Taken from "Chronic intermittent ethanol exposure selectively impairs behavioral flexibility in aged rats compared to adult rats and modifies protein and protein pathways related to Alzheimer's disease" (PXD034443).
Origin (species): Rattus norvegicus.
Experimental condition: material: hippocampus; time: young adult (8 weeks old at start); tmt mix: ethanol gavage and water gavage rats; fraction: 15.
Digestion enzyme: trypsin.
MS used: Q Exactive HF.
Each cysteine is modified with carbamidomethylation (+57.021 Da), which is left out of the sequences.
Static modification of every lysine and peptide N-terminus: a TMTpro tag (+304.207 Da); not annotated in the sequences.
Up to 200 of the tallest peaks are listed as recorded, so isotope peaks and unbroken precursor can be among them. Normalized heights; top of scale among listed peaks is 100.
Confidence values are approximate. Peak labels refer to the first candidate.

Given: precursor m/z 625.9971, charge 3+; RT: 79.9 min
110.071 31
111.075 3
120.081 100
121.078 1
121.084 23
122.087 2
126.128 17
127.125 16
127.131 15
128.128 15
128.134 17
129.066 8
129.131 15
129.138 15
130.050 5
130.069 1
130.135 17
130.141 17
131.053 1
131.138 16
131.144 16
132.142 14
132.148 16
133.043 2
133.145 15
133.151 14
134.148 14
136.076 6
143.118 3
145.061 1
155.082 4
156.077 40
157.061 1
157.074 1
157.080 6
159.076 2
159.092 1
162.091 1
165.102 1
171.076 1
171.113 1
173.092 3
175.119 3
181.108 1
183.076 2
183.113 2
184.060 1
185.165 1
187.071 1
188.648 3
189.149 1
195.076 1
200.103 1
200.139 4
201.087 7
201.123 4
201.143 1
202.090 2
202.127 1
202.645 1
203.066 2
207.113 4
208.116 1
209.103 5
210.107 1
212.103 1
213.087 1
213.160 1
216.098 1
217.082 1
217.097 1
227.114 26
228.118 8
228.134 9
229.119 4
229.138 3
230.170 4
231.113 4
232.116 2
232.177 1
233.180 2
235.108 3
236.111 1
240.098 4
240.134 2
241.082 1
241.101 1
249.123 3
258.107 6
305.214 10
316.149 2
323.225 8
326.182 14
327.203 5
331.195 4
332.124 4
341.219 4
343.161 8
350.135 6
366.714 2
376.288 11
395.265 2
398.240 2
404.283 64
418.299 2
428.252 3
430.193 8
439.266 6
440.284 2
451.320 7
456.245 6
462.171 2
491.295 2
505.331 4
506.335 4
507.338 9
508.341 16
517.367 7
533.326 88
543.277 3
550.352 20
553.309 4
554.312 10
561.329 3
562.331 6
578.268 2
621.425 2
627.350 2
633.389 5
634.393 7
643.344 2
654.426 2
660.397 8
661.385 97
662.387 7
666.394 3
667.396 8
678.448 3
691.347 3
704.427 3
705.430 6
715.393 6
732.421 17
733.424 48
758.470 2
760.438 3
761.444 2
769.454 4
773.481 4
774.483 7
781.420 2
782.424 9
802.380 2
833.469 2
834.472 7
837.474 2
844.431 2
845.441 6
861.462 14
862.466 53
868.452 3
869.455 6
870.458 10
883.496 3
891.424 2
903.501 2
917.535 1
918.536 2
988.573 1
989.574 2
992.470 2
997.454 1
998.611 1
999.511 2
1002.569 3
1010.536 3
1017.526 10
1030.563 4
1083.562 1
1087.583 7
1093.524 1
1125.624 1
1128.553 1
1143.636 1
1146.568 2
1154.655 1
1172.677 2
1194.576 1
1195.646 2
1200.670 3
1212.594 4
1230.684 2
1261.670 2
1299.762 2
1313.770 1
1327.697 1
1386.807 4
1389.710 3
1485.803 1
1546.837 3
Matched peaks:
- y1 +H, 156.077
- y2 +A, 227.114
- y3 +V, 326.182
- y4 +L, 439.266
- y5 +N, 553.309
- y6 +L, 666.394
- y7 +D, 781.420
- y8 +S, 868.452
- b1 +V, 404.283
- b2 +E, 533.326
- b3 +Q, 661.385
- b4 +A, 732.421
- b5 +E, 861.462
- y2-H2O, 209.103
- b4-NH3, 715.393
- b5-NH3, 844.431
- a1, 376.288
- a2, 505.331
- a3, 633.389
- a4, 704.427
- a5, 833.469
- internal VA-CO, 143.118
- internal VA, 171.113
- internal AE-CO, 173.092
- internal AE-H2O, 183.076
- internal LV-CO, 185.165
- internal QA, 200.103
- internal LN-CO, 200.139
- internal AE, 201.087
- internal DL-CO, 201.123
- internal SD, 203.066
- internal FS-CO, 207.113
- internal LV, 213.160
- internal FS-H2O, 217.097
- internal LN, 228.134
- internal DL, 229.119
- internal FS, 235.108
- internal EQ-H2O, 240.098
- internal EQ, 258.107
- internal SDL, 316.149
- internal NLV, 327.203
- internal FSD-H2O, 332.124
- internal LNL, 341.219
- internal DLN, 343.161
- internal FSD, 350.135
- internal NLVA, 398.240
- internal SDLN, 430.193
- internal LNLV, 440.284
- internal DLNL, 456.245
- imm. H, 110.071
- imm. F, 120.081
- cleaved tag, 305.214
- tag reporter, 126.128
- tag reporter, 127.125
- tag reporter, 127.131
- tag reporter, 128.128
- tag reporter, 128.134
- tag reporter, 129.131
- tag reporter, 129.138
- tag reporter, 130.135
- tag reporter, 130.141
- tag reporter, 131.138
- tag reporter, 131.144
- tag reporter, 132.142
- tag reporter, 132.148
- tag reporter, 133.145
- tag reporter, 133.151
- tag reporter, 134.148
- imm. H 13C, 111.075
- imm. F 13C, 121.084
- imm. F 13C2, 122.087
- y1 13C, 157.080
- internal LN-CO 13C, 201.143
- internal AE 13C, 202.090
- internal DL-CO 13C, 202.127
- internal FS-CO 13C, 208.116
- y2-H2O 13C, 210.107
- y2 13C, 228.118
- internal LN 13C, 229.138
- internal EQ-H2O 13C, 241.101
- b3 13C, 662.387
Candidate peptides:
- VEQAEFSDLNLVAH [confident, 99%]
Modifications: only the fixed ones
Theoretical neutral mass: 1874.9699 Da
Explained intensity: 67%
Backbone bonds with an ion: 13 of 13
Taxon: Rattus norvegicus
Neutral mass: 1874.969 Da
Specificity: one end was not made by the enzyme
Residues whose order the peaks leave open: none